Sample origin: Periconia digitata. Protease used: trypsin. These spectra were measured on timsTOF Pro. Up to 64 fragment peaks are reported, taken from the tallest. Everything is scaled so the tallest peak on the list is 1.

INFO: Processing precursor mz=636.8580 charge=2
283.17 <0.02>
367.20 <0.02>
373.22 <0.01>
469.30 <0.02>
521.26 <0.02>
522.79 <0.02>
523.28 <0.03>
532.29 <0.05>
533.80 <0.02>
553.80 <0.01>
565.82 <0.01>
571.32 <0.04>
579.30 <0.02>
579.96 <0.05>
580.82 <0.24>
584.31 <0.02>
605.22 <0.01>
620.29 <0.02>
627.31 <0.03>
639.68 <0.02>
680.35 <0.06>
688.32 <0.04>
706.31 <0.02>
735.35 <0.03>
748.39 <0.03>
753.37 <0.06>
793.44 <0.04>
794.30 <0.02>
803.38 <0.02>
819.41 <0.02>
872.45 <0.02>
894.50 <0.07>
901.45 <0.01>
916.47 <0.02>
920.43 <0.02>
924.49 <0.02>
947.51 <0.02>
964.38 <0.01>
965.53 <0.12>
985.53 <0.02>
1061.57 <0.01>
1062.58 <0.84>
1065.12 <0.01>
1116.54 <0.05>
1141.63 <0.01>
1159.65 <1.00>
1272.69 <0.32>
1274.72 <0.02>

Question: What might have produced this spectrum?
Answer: LPPATLTGDFLK (confidence 99%)

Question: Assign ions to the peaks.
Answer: 367.20 (internal PPAT); 522.79 (y10-H2O++); 523.28 (y10-NH3++); 571.32 (y11-H2O++); 579.30 (y5); 680.35 (y6); 793.44 (y7); 894.50 (y8); 947.51 (y9-H2O); 965.53 (y9); 1062.58 (y10); 1141.63 (y11-H2O); 1159.65 (y11)

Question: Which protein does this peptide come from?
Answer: Ubiquitin-like 1-activating enzyme E1A (PDIGIT_LOCUS6450, A0A9W4XUJ9), residues 312 to 323.

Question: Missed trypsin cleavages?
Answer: None were missed.

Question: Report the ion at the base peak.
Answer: The peak at m/z 1159.65 is y11: the last 11 residues (PPATLTGDFLK), charge 1+.